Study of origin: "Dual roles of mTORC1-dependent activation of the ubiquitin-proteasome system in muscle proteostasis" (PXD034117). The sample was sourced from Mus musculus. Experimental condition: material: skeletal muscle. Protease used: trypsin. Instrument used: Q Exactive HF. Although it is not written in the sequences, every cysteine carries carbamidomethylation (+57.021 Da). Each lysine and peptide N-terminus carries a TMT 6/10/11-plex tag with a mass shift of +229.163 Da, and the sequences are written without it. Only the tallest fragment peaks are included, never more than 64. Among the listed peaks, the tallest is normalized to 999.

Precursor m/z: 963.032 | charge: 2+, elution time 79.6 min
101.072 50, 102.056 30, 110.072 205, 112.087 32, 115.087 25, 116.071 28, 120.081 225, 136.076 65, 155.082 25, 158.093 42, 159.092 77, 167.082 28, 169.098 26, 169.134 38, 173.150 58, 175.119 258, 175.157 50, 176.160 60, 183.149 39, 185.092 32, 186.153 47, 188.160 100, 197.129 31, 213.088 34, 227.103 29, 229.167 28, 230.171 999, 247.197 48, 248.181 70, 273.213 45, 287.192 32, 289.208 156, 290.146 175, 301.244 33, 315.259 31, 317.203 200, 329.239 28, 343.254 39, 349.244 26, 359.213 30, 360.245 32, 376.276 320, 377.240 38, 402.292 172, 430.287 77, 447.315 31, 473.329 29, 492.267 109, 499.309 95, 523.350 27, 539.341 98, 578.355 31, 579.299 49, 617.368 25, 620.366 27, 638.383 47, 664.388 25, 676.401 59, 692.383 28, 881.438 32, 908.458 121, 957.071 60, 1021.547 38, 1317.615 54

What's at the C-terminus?
Lysine, written K.

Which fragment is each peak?
376.276 y1, 539.341 y2, 676.401 y3, 377.240 b1, 492.267 b2, 579.299 b3, 692.383 b4, 908.458 b6, 1021.547 b7, 349.244 a1, 664.388 a4, 102.056 imm(E), 110.072 imm(H), 120.081 imm(F), 136.076 imm(Y), 230.171 cleaved tag

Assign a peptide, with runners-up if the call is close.
  FDSLTDLVEHYK, probability 99%

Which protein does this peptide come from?
Tyrosine-protein phosphatase non-receptor type 11 (Ptpn11, P35235), residues 187 to 198.

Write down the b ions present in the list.
b1, b2, b3, b4, b6 and b7.

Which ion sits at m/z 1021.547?
The peak at m/z 1021.547 comes from b7, that is, the first 7 residues (FDSLTDL), charge 1+.

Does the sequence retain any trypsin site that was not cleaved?
No site was missed.